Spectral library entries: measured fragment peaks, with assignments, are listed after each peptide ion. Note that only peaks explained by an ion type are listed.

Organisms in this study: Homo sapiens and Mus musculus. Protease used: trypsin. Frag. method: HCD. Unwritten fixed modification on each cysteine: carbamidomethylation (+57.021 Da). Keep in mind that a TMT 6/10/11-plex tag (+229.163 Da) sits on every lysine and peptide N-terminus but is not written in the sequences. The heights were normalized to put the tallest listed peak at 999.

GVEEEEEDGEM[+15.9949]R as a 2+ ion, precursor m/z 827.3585
158.09 175 y1-NH3+
175.12 564 y1+
230.17 373 whole tag
258.16 919 y2-CH4SO+
287.19 289 b1+
358.26 252 a2+
386.26 273 b2+
444.22 999 y4-CH4SO+
508.22 175 y4+
515.30 336 b3+
559.24 200 y5-CH4SO+
644.35 174 b4+
773.39 220 b5+
795.36 170 p-CH4SO++
902.43 132 b6+
1031.49 169 b7+
1146.49 380 b8+
1332.57 139 b10+
Probability: 99%

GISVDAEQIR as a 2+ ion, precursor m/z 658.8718
158.09 150 y1-NH3+
175.12 729 y1+
230.17 560 whole tag
259.20 67 a1+
271.18 110 y2-NH3+
287.19 281 b1+
288.20 76 y2+
329.15 67 internal AEQ
372.28 171 a2+
399.24 57 y3-NH3+
400.28 195 b2+
416.26 225 y3+
487.31 203 b3+
558.38 68 a4+
586.37 157 b4+
616.34 999 y5+
649.87 83 p-H2O++
701.40 814 b5+
731.38 96 y6+
772.44 361 b6+
830.43 55 y7+
873.48 74 a7+
901.48 325 b7+
917.47 218 y8+
1001.54 63 a8+
1029.54 206 b8+
Probability: 99%

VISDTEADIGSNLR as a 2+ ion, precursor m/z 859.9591
158.09 36 y1-NH3+
175.12 325 y1+
230.17 929 whole tag
271.18 74 y2-NH3+
288.20 73 y2+
301.24 477 a1+
329.24 726 b1+
372.19 51 internal IGSN
385.22 52 y3-NH3+
414.33 71 a2+
442.32 273 b2+
472.25 29 y4-NH3+
529.27 40 y5-NH3+
529.35 109 b3+
546.30 111 y5+
641.37 55 y6-H2O+
642.36 50 y6-NH3+
644.38 383 b4+
659.38 999 y6+
745.43 68 b5+
757.38 54 y7-NH3+
774.41 48 y7+
845.44 170 y8+
850.96 89 p-H2O++
874.47 143 b6+
945.50 85 b7+
1042.53 40 b8-H2O+
1057.51 38 y10-H2O+
1060.53 550 b8+
1075.53 393 y10+
1173.61 68 b9+
1190.57 82 y11+
1259.59 34 y12-H2O+
1277.59 320 y12+
1372.66 54 y13-H2O+
1390.67 365 y13+
Probability: 99%

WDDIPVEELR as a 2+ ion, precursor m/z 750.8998
175.12 307 y1+
230.17 999 whole tag
271.18 48 y2-NH3+
288.20 437 y2+
388.25 86 a1+
417.24 121 y3+
455.21 62 internal PVEE
531.28 139 b2+
646.30 619 b3+
725.39 51 y6-NH3+
759.39 307 b4+
855.49 435 y7+
955.51 65 b6+
970.52 161 y8+
1084.55 114 b7+
1213.60 115 b8+
1326.67 53 b9+
Probability: 99%

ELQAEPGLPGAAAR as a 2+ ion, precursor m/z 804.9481
155.08 72 internal PG
158.09 71 y1-NH3+
175.12 517 y1+
226.12 142 internal PGA
230.17 833 whole tag
268.17 70 internal PGL
297.16 204 internal PGAA
331.22 356 a1+
359.21 717 b1+
368.19 99 internal PGAAA
444.30 145 a2+
472.30 349 b2+
525.28 172 y6-NH3+
542.30 277 y6+
572.36 57 a3+
600.36 464 b3+
643.40 70 a4+
655.38 57 y7+
671.39 275 b4+
712.41 59 y8+
772.44 156 a5+
792.43 96 y9-NH3+
795.94 64 p-H2O++
796.43 97 p-NH3++
800.44 649 b5+
809.46 999 y9+
938.50 118 y10+
954.51 162 b7+
1009.54 283 y11+
1039.60 104 a8+
1067.59 199 b8+
1120.58 58 y12-NH3+
1137.60 183 y12+
1250.68 276 y13+
Probability: 99%

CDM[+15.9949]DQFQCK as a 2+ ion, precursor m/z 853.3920
230.17 802 whole tag
376.28 230 y1+
390.20 137 b1+
477.23 88 a2+
505.23 231 b2+
536.30 159 y2+
664.36 120 y3+
703.29 180 b4-CH4SO+
811.43 113 y4+
821.39 999 p-CH4SO++
939.49 165 y5+
Probability: 99%